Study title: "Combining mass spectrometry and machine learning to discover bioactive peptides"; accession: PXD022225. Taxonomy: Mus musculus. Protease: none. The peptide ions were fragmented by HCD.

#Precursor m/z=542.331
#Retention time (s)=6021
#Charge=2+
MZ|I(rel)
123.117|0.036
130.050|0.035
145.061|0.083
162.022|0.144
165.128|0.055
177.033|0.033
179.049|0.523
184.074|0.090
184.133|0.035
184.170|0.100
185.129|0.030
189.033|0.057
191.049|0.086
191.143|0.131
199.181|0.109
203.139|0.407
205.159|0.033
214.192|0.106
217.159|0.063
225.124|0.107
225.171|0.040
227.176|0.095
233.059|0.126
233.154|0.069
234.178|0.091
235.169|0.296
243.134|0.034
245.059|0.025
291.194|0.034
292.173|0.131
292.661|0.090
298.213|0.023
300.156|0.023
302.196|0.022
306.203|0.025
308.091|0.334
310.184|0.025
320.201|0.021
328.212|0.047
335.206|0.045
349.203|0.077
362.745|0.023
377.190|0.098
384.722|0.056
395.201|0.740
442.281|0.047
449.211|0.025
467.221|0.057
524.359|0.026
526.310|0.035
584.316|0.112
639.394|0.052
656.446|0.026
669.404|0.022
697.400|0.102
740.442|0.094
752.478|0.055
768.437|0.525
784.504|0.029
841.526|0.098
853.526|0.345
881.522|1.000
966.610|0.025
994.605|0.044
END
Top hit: [+42.0106]-SLGQRLALLA - 99%
Modifications: acetylation on the N-terminus
Formula: C48H86N14O14
Matched intensity: 44%
Bond coverage: 9 of 9
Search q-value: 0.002
Protein: Sphingosine-1-phosphate phosphatase 1 (Sgpp1, Q9JI99)
Location: 2-11
Protein's organism: Mus musculus
Measured neutral mass: 1082.647 Da
Residues the ladder does not order: none
Assignments: 881.522 [b8], 768.437 [b7], 203.139 [y2], 853.526 [a8], 584.316 [b5], 225.124 [b2-H2O], 697.400 [b6], 841.526 [y8], 740.442 [a7], 292.661 [b5++], 349.203 [b6++], 384.722 [b7++], 994.605 [b9], 130.050 [b1], 243.134 [b2], 185.129 [y2-H2O], 784.504 [y7], 656.446 [y6], 966.610 [a9], 298.213 [y3-H2O], 300.156 [b3], 669.404 [a6]